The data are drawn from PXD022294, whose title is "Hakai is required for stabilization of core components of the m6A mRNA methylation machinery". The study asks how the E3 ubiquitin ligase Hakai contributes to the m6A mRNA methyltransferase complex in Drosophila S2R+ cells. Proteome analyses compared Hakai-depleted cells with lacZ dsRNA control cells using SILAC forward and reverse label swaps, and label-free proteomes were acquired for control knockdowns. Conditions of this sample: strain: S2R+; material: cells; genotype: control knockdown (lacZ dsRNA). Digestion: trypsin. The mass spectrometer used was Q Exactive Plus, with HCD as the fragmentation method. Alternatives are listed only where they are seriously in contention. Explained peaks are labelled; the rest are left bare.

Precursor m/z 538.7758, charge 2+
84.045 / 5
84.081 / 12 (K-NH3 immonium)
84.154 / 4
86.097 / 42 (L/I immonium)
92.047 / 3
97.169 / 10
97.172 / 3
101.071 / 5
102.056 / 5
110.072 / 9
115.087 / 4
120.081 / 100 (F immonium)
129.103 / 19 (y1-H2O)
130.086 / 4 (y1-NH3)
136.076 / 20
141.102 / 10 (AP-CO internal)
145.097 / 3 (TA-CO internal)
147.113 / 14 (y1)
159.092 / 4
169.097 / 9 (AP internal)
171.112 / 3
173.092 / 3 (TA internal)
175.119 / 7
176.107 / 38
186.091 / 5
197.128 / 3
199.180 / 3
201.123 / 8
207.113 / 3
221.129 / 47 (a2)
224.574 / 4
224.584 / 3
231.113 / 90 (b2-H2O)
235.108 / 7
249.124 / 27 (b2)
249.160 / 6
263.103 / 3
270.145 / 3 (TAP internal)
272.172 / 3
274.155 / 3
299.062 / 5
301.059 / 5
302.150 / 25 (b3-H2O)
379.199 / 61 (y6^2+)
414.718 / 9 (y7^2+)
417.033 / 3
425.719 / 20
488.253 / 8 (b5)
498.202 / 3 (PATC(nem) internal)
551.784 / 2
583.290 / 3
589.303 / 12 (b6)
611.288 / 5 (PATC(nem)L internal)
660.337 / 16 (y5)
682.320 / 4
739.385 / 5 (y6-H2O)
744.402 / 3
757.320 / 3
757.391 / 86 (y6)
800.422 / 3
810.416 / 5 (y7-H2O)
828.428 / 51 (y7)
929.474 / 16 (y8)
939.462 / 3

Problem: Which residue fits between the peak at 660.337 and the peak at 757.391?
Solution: The residue matching the gap of 97.054 is proline (P), residue mass 97.053.

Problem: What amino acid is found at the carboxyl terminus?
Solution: Lysine [K].

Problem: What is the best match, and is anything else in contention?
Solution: FTAPATC(nem)LK, confident, 99%

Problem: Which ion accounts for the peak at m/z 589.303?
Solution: The peak at m/z 589.303 is assigned to b6, which represents the first 6 residues (FTAPAT), charge 1+.

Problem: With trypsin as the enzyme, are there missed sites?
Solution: Missed sites: 0.

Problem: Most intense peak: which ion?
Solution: m/z 120.081 is labelled F immonium, which refers to the immonium ion of phenylalanine.

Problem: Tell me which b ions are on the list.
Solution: b2, b5 and b6.